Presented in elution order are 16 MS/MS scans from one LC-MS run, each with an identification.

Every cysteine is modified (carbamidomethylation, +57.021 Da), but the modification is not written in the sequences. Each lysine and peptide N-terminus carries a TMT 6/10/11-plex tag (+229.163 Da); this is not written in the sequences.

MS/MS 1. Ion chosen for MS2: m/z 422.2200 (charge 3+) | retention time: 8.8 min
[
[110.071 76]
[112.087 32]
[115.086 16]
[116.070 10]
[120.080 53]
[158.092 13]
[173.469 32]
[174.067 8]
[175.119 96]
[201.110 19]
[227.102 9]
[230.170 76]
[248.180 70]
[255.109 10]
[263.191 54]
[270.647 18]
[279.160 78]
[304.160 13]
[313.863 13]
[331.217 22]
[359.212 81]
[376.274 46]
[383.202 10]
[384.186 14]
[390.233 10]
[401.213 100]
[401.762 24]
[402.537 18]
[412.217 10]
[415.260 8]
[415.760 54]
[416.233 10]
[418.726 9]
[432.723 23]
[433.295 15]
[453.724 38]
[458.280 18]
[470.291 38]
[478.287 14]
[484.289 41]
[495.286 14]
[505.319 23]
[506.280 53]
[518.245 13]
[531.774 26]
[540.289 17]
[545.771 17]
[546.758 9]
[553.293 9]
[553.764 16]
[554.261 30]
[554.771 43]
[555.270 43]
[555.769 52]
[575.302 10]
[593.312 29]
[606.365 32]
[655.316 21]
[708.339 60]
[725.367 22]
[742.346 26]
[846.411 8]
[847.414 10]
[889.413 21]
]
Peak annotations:
y1	175.12
y2	304.16
y3	401.21
y3^2	201.11
y4^2	279.16
y7^2	453.72
b1	359.21
b2	506.28
b3	593.31
b4	708.34
b5^2	432.72
b7^2	545.77
y1-17	158.09
y3-18	383.20
y3-17	384.19
y4-17	540.29
y4-17^2	270.65
y5-17	655.32
y6-17	742.35
y7-17	889.41
b3-18	575.30
b5-17	847.41
a1	331.22
a2	478.29
internal PE	227.10
immonium R-17	112.09
immonium F	120.08
tag ion	230.17
Top hit: EFSDRPER
Probability: 99%
Mass error: -2.3 ppm; Source protein: Translation initiation factor 4B-like protein (CTHT_0026950, G0S6U9)

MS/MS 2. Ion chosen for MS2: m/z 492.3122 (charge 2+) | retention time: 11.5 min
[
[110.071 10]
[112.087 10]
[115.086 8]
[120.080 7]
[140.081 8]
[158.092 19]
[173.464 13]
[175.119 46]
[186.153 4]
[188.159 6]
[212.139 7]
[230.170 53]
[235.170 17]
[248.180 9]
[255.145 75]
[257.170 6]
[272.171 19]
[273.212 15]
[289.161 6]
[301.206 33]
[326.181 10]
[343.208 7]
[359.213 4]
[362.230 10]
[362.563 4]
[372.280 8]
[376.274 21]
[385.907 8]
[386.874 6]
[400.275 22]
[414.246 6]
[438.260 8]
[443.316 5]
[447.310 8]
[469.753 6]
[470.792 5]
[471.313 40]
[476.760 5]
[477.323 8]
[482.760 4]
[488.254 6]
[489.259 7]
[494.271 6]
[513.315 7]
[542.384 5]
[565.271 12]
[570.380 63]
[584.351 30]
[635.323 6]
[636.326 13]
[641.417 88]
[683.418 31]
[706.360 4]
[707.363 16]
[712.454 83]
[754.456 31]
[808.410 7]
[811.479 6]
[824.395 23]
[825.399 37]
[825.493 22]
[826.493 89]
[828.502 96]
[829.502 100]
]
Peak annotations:
y1	175.12
y2	272.17
y3	343.21
y4	414.25
y5	513.32
y6	584.35
y7	683.42
b1	301.21
b2	400.28
b3	471.31
b4	570.38
b5	641.42
b6	712.45
y1-17	158.09
y2-17	255.15
y3-17	326.18
a1	273.21
a2	372.28
a3	443.32
a4	542.38
immonium R-17	112.09
tag ion	230.17
Top hit: AVAVAAPR
Probability: 99%
Mass error: -2.9 ppm; Source protein: Large ribosomal subunit protein mL50 (CTHT_0044990, G0S991)

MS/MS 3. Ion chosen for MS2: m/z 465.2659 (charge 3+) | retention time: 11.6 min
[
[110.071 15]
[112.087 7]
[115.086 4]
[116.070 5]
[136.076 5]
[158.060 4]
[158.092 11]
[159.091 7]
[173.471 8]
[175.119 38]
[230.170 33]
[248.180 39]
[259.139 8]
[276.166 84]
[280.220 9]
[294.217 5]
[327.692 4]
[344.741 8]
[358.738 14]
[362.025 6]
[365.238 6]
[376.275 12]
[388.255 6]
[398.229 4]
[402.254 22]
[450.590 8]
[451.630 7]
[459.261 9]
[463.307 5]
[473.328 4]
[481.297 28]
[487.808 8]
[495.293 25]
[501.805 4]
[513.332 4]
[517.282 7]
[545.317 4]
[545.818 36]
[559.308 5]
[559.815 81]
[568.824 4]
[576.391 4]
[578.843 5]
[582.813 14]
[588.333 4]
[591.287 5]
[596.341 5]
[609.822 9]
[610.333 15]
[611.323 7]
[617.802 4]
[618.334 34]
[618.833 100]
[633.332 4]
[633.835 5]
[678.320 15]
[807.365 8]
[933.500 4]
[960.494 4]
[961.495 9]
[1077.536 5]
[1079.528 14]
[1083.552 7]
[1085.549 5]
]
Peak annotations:
y1	175.12
y2	276.17
y4	591.29
y5	678.32
y6	807.37
b1^2	294.22
b2^2	358.74
b3^2	402.25
b4^2	495.29
b5^2	559.82
b6^2	610.33
y1-17	158.09
y2-17	259.14
p-18^3	459.26
immonium R-17	112.09
immonium W	159.09
tag ion	230.17
Top hit: KESWETR
Probability: 99%
Mass error: -0.6 ppm; Source protein: Putative oxysterol binding protein (CTHT_0051110, G0SDA8)

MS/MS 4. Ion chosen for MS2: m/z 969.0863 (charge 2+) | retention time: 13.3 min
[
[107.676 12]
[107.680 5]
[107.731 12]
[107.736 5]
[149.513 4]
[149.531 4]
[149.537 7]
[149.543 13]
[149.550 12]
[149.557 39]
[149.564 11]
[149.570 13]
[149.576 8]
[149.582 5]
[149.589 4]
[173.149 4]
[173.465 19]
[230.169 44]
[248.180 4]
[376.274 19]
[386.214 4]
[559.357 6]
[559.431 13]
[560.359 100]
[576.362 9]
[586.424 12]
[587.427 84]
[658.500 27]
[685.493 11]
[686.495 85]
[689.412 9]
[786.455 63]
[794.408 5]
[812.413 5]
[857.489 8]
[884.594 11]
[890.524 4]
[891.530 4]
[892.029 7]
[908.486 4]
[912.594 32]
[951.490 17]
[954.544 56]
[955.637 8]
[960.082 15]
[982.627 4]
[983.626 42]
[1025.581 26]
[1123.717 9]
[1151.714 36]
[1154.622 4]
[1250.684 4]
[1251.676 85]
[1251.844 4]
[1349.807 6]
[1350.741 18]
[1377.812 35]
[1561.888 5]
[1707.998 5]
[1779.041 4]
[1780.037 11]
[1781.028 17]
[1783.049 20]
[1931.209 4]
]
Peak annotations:
y1	376.27
y3	560.36
y5	786.46
y6	857.49
y7	954.54
y8	1025.58
y9	1154.62
y10	1251.68
y11	1350.74
b1	587.43
b2	686.50
b4	912.59
b5	983.63
b7	1151.71
b7^2	576.36
b9	1377.81
b11	1561.89
a1	559.43
a2	658.50
a4	884.59
a5	955.64
a7	1123.72
a9	1349.81
p-18^2	960.08
tag ion	230.17
Top hit: KVPEAPAPEPSK
Probability: 99%
Mass error: -1.1 ppm; Source protein: dihydrolipoyllysine-residue succinyltransferase (CTHT_0048180, G0SAX9)

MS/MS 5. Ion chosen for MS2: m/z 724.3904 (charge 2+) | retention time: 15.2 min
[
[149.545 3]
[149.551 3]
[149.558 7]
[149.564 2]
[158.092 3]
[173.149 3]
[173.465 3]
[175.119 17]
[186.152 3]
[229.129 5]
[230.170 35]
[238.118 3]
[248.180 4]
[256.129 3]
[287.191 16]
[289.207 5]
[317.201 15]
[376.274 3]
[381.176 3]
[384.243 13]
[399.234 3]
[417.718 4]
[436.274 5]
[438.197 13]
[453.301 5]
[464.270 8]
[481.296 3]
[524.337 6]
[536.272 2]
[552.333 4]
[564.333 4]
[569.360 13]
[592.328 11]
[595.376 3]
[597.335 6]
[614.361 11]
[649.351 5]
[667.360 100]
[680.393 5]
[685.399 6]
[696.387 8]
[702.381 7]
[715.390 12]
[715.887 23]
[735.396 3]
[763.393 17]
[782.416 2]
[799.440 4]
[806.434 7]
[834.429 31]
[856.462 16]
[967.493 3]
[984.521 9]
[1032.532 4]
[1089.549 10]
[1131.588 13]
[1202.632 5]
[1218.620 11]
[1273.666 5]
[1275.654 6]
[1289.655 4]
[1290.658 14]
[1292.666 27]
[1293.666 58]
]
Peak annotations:
y1	175.12
y6	614.36
y7	685.40
y8	799.44
y9	856.46
y10	984.52
y11	1131.59
b1	317.20
b2	464.27
b3	592.33
b4	649.35
b5	763.39
b6	834.43
b8	1032.53
b9	1089.55
b10	1202.63
b11	1273.67
y1-17	158.09
y2-17	229.13
y4-17	399.23
y6-17	597.34
y8-17	782.42
y10-17	967.49
a1	289.21
a2	436.27
a3	564.33
a5	735.40
a6	806.43
p-18^2	715.39
p-17^2	715.89
internal PTG-18	238.12
internal PTG	256.13
tag ion	230.17
Top hit: SFQGNAPTGLAR
Probability: 90%
Mass error: -8.3 ppm; Source protein: Peptidase S8/S53 domain-containing protein (CTHT_0047840, G0SAU7)

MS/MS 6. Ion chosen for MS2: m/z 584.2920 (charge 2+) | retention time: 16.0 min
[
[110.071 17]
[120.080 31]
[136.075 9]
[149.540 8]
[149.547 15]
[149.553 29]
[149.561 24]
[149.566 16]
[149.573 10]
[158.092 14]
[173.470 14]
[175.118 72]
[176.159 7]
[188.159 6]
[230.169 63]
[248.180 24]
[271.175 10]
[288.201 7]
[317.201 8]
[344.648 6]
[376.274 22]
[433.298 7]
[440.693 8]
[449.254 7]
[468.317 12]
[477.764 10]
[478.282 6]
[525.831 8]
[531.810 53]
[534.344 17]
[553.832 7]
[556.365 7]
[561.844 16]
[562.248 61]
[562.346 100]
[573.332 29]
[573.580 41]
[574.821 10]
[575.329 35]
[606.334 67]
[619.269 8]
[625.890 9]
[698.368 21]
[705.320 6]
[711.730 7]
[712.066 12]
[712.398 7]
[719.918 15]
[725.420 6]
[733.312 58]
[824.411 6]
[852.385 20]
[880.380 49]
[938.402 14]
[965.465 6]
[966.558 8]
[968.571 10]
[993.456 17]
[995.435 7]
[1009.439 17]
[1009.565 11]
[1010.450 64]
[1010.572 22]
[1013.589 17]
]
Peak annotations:
y1	175.12
y2	288.20
y5	606.33
b3	562.25
b4	619.27
b5	733.31
b6	880.38
b7	993.46
y1-17	158.09
y2-17	271.18
a5	705.32
a6	852.39
a7	965.47
immonium F	120.08
tag ion	230.17
Top hit: GCDGNFLR
Probability: 98%
Mass error: -0.9 ppm; Source protein: tRNA (uracil(54)-C(5))-methyltransferase (CTHT_0015880, G0S239)

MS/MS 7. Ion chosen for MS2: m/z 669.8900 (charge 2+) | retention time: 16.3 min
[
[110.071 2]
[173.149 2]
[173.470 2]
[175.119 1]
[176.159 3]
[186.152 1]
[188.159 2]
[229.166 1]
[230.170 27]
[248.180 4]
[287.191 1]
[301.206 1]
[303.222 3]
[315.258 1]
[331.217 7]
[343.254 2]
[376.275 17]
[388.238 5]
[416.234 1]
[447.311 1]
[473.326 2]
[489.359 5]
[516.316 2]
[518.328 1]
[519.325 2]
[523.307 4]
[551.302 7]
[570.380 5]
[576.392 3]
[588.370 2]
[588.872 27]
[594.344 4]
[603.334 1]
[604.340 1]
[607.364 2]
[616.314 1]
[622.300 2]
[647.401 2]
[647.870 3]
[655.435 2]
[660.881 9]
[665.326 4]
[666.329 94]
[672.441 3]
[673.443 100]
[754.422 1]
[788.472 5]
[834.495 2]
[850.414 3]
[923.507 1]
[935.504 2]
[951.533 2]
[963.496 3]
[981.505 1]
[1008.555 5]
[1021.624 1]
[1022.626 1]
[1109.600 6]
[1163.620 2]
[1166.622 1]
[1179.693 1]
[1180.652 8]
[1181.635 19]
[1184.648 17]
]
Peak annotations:
y1	376.28
y2	489.36
y3	576.39
y4	673.44
y5	788.47
y6	951.53
y7	1008.56
b1	331.22
b2	388.24
b3	551.30
b4	666.33
b6	850.41
b7	963.50
y4-18	655.44
a1	303.22
a3	523.31
a7	935.50
p-18^2	660.88
tag ion	230.17
Top hit: TGYDPSLK
Probability: 90%
Mass error: +4.3 ppm; Source protein: Mitochondrial inner membrane protease ATP23 (CTHT_0022430, G0S437)

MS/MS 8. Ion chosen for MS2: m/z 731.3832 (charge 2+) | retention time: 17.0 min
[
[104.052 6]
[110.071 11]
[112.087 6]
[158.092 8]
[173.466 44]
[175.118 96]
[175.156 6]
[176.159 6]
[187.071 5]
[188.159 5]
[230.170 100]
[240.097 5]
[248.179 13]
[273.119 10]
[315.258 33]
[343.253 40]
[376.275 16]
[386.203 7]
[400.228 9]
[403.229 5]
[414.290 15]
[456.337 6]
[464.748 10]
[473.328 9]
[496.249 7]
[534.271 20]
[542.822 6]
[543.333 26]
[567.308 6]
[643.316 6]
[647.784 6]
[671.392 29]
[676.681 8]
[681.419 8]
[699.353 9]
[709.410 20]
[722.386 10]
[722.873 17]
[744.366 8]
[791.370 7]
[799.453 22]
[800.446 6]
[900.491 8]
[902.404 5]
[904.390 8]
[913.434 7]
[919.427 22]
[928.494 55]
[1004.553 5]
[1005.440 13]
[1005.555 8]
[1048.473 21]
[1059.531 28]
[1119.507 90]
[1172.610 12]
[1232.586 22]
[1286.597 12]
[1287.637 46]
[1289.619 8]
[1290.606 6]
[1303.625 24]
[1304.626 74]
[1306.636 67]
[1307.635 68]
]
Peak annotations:
y1	175.12
y3	403.23
y4	534.27
y6	791.37
y7	919.43
y8	1048.47
y9	1119.51
b1	343.25
b2	414.29
b3	543.33
b4	671.39
b5	799.45
b6	928.49
b7	1059.53
b8	1172.61
b9	1287.64
y1-17	158.09
y2-17	273.12
y3-17	386.20
y7-17	902.40
a1	315.26
a6	900.49
p-17^2	722.87
immonium M	104.05
immonium R-17	112.09
tag ion	230.17
Top hit: IAEQQEMLDR
Probability: 99%
Mass error: +1.5 ppm; Source protein: DASH complex subunit SPC34 (SPC34, G0S2A3)

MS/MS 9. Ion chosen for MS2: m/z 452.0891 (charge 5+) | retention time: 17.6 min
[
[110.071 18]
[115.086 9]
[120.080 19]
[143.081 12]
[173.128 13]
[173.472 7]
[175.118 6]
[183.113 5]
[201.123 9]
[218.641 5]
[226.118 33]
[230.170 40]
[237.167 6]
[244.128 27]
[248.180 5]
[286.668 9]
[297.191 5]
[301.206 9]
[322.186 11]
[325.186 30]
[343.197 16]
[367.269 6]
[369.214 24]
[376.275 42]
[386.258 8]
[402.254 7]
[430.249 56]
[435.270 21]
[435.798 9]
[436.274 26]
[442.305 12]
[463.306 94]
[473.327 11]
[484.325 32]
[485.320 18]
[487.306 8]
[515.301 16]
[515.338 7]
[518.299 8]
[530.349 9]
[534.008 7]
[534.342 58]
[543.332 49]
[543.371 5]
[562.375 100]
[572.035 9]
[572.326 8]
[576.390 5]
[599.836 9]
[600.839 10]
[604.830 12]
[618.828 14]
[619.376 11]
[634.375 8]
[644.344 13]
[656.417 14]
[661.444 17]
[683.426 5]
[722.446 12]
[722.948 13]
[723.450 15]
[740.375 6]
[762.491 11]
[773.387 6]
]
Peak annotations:
y1	376.28
y2^2	367.27
y3^2	435.80
y4^2	484.33
y5^3	442.31
y6^3	485.32
y7^3	534.34
y8^3	572.04
b1	301.21
b2	430.25
b3	543.33
b4	656.42
a2	402.25
a3	515.34
internal FEK	634.38
immonium H	110.07
immonium F	120.08
tag ion	230.17
Top hit: AEIIFEKPHKK
Probability: 99%
Mass error: -3.8 ppm; Source protein: Mitochondrial protein (CTHT_0016250, G0S276)

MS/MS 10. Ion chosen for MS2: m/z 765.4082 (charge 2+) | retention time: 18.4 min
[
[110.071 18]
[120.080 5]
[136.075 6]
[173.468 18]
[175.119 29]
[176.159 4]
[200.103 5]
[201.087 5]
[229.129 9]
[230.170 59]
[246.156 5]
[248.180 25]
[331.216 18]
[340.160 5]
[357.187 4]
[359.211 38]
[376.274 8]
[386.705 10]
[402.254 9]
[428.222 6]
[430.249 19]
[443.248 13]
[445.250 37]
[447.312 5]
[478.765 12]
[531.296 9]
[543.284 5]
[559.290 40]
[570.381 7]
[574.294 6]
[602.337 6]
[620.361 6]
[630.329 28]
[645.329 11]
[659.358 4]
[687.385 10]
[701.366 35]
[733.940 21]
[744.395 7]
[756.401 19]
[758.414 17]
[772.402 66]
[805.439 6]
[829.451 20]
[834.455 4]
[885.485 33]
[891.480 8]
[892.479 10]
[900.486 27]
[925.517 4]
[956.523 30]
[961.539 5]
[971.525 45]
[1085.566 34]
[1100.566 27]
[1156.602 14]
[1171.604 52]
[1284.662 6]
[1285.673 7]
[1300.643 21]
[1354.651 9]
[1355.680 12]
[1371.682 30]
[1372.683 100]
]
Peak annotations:
y1	175.12
y2	246.16
y4	445.25
y5	574.29
y6	645.33
y7	758.41
y8	829.45
y9	900.49
y10	971.53
y11	1100.57
y12	1171.60
b1	359.21
b2	430.25
b3	559.29
b4	630.33
b5	701.37
b6	772.40
b7	885.49
b8	956.52
b9	1085.57
b10	1156.60
b11	1284.66
y2-17	229.13
y3-17	357.19
y4-17	428.22
a1	331.22
a2	402.25
a3	531.30
a4	602.34
p-18^2	756.40
internal AQ	200.10
internal AE	201.09
tag ion	230.17
b11+i	1285.67
Top hit: EAEAAALAEAQAR
Probability: 99%
Mass error: -1.9 ppm; Source protein: Ubiquitin-like domain-containing protein (CTHT_0066710, G0SGL0)

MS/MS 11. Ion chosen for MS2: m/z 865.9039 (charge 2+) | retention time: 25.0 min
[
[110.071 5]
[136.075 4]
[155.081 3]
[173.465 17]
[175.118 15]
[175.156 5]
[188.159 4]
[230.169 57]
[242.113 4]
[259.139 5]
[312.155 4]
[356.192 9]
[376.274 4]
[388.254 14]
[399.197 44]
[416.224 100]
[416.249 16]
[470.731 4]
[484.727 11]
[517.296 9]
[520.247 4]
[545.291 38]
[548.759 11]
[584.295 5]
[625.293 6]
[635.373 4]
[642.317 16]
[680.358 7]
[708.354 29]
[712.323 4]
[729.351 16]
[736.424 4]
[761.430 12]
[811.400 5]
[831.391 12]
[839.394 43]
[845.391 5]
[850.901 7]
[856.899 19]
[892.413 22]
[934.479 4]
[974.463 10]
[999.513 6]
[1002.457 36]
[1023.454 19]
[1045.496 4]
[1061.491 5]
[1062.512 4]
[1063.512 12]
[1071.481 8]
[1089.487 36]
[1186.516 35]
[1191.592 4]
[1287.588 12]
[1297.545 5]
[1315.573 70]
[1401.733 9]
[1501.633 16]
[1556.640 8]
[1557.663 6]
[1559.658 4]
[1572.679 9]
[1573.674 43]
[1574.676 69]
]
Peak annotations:
y1	175.12
y4	416.22
y6	642.32
y7	729.35
y8	892.41
y9	1023.45
y10	1186.52
b1	416.25
b2	545.29
b3	708.35
b4	839.39
b5	1002.46
b6	1089.49
b8	1315.57
y4-17	399.20
y6-17	625.29
y7-17	712.32
y11-18	1297.55
b6-18	1071.48
a1	388.25
a2	517.30
a3	680.36
a4	811.40
a5	974.46
a6	1061.49
a8	1287.59
p-18^2	856.90
internal PG	155.08
internal PGS	242.11
immonium Y	136.08
tag ion	230.17
Top hit: WEYMYSPEPGSR
Probability: 99%
Mass error: -2.3 ppm; Source protein: coproporphyrinogen oxidase (CTHT_0005000, G0RY10)

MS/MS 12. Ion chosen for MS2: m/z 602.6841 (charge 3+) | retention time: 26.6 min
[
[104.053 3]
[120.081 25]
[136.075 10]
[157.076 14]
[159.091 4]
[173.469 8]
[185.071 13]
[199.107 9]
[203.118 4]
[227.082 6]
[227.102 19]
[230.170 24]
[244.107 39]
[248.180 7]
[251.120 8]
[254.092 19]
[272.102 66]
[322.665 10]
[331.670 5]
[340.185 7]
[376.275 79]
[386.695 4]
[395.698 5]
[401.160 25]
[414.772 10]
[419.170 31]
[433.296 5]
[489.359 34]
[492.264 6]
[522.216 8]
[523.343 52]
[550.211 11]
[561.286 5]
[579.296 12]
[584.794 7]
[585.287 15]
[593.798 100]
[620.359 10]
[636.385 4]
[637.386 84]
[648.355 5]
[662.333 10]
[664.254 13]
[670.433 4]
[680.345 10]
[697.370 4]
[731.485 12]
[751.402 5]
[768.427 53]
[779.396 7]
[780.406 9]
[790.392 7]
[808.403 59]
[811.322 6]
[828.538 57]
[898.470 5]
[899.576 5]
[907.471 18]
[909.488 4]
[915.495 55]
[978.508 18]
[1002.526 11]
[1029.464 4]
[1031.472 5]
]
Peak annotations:
y1	376.28
y2	489.36
y4	731.49
y5	828.54
y5^2	414.77
y6	899.58
b2	492.26
b3	579.30
b4	680.35
b5	808.40
b6	907.47
b7	978.51
b3-18	561.29
b4-18	662.33
b5-18	790.39
a5	780.41
internal PEI	340.19
immonium F	120.08
tag ion	230.17
Top hit: DFSTQVAPEILK
Probability: 99%
Mass error: -2.0 ppm; Source protein: Importin N-terminal domain-containing protein (CTHT_0011710, G0S0Y8)

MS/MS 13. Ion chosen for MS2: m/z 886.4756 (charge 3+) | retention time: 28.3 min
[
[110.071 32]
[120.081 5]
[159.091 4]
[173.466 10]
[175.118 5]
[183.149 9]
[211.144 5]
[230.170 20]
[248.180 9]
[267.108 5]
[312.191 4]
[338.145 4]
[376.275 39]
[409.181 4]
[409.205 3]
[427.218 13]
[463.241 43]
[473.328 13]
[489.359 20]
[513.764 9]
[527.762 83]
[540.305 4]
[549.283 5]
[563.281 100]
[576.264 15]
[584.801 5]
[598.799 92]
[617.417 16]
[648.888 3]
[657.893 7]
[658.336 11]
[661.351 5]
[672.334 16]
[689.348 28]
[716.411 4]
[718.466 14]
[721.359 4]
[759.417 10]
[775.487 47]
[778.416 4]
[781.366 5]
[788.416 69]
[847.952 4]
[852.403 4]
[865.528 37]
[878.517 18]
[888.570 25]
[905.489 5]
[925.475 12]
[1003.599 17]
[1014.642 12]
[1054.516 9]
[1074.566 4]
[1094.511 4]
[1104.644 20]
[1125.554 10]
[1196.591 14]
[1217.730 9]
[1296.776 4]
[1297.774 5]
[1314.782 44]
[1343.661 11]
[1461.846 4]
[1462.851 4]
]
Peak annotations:
y1	376.28
y2	489.36
y3	617.42
y4	718.47
y5	775.49
y6	888.57
y7	1003.60
y8	1104.64
y9	1217.73
y10	1314.78
y10^2	657.89
y11	1461.85
b3	576.26
b4	689.35
b5	788.42
b6	925.48
b6^2	463.24
b7	1054.52
b7^2	527.76
b8	1125.55
b8^2	563.28
b9	1196.59
b9^2	598.80
b10	1343.66
b10^2	672.33
y10-18	1296.78
y10-18^2	648.89
a4	661.35
internal PL-28	183.15
internal PL	211.14
internal HE	267.11
internal PLT	312.19
internal HEA	338.15
internal HEAA	409.18
internal PLTD	427.22
internal PLTDL	540.31
immonium H	110.07
immonium F	120.08
tag ion	230.17
y10-18+i	1297.77
y11+i	1462.85
Top hit: CGEIVHEAAFPLTDLGTQIK
Probability: 90%
Mass error: -9.4 ppm; Source protein: 3-hydroxyanthranilate 3,4-dioxygenase (BNA1, G0SCC1)

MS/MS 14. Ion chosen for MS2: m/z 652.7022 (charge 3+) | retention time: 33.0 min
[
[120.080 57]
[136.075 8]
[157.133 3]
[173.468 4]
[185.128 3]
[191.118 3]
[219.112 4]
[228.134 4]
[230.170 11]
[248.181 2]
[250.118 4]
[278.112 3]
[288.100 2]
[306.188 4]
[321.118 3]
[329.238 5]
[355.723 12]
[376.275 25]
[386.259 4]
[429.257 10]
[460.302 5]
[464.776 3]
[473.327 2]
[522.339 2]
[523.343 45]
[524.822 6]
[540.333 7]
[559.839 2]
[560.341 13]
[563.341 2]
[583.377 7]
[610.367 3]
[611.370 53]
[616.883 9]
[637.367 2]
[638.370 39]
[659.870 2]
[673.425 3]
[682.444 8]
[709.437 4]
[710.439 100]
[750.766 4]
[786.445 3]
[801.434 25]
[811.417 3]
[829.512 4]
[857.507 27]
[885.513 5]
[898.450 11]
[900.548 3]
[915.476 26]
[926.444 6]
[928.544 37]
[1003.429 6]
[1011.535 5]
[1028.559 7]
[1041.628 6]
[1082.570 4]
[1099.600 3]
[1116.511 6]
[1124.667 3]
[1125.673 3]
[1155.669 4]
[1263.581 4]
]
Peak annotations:
y1	376.28
y2	523.34
y3	638.37
y4	801.43
y5	915.48
y6	1028.56
y7	1099.60
b1	329.24
b2	386.26
b4	540.33
b5	611.37
b6	710.44
b7	857.51
b8	928.54
b9	1041.63
b10	1155.67
y5-17	898.45
y6-17	1011.54
y7-17	1082.57
a5	583.38
a6	682.44
a7	829.51
a8	900.55
internal AL-28	157.13
internal AL	185.13
internal FA-28	191.12
internal FA	219.11
internal LN	228.13
internal NY-28	250.12
internal NY	278.11
immonium F	120.08
immonium Y	136.08
tag ion	230.17
Top hit: VGPGAVFALNYDFK
Probability: 99%
Mass error: -3.8 ppm; Source protein: Cullin-1 (CTHT_0039150, G0S3W8)

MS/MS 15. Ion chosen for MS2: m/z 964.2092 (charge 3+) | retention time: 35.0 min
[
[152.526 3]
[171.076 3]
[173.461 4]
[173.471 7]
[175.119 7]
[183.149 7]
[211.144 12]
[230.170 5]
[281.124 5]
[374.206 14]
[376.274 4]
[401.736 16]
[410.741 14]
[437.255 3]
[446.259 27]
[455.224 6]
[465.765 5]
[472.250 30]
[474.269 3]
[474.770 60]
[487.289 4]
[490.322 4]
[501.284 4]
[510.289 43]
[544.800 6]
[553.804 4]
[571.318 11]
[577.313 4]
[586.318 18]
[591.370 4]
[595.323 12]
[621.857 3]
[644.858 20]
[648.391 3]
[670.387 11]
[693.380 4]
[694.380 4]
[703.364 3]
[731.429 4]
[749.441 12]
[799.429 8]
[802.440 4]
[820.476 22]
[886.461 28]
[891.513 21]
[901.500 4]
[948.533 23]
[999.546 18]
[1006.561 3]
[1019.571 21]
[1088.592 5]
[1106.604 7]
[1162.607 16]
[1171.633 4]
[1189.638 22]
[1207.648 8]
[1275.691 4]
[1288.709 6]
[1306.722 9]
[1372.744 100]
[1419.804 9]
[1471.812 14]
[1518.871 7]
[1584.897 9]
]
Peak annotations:
y1	175.12
y4	472.25
y5	571.32
y6	670.39
y7	799.43
y8	886.46
y9	999.55
y10	1162.61
y11	1275.69
y12	1372.74
y13	1471.81
y14	1584.90
b2	490.32
b3	591.37
b4	648.39
b5	749.44
b6	820.48
b7	891.51
b8	948.53
b9	1019.57
b10	1106.60
b11	1207.65
b12	1306.72
b13	1419.80
b14	1518.87
y4-17	455.22
b5-18	731.43
b10-18	1088.59
b11-18	1189.64
b12-18	1288.71
internal PL-28	183.15
internal PL	211.14
internal PLY	374.21
internal PLYI	487.29
internal PLYISE	703.36
tag ion	230.17
Top hit: FLTGTAAGASTVIVPLYISEVVPAER
Probability: 99%
Mass error: +0.1 ppm; Source protein: Transporter-like protein (CTHT_0041890, G0SAD5)

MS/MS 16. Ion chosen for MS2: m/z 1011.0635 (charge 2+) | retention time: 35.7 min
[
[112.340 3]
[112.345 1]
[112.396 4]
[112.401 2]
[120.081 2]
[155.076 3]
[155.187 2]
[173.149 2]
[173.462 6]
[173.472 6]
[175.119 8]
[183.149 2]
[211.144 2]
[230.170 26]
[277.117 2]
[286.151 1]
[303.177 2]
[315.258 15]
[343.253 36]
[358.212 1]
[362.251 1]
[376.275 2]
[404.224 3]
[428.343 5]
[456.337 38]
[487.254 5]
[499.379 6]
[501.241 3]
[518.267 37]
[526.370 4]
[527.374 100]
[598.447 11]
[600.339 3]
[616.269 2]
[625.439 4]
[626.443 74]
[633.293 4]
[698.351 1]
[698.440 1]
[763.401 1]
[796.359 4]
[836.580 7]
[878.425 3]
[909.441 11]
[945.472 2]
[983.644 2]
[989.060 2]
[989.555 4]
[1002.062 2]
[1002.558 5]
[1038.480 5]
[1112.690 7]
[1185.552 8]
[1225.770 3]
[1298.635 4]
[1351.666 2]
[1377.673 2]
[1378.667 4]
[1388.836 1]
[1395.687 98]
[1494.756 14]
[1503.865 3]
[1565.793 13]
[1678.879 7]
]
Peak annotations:
y1	175.12
y2	303.18
y3	404.22
y4	518.27
y5	633.29
y6	796.36
y7	909.44
y8	1038.48
y9	1185.55
y10	1298.64
y11	1395.69
y11^2	698.35
y12	1494.76
y13	1565.79
y14	1678.88
b1	343.25
b2	456.34
b3	527.37
b4	626.44
b6	836.58
b7	983.64
b8	1112.69
b9	1225.77
b10	1388.84
b11	1503.87
y2-17	286.15
y4-17	501.24
y5-17	616.27
y11-18	1377.67
y11-17	1378.67
a1	315.26
a2	428.34
a3	499.38
a4	598.45
p-18^2	1002.06
p-17^2	1002.56
internal PL-28	183.15
internal PL	211.14
internal FE	277.12
internal PLF	358.21
internal PLFE	487.25
internal PLFEL	600.34
internal PLFELY	763.40
immonium F	120.08
tag ion	230.17
Top hit: LLAVPLFELYDNTQR
Probability: 99%
Mass error: -3.5 ppm; Source protein: Cleavage and polyadenylation specificity factor subunit 5 (CTHT_0025930, G0S693)

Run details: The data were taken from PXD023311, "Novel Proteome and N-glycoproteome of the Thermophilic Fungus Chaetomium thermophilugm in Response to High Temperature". Material from Thermochaetoides thermophila was analysed. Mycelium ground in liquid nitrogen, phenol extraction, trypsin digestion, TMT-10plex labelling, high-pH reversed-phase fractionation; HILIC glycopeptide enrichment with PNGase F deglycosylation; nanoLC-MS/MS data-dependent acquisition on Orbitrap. The sample was digested using trypsin. Instrument: Q Exactive Plus; fragmentation: HCD.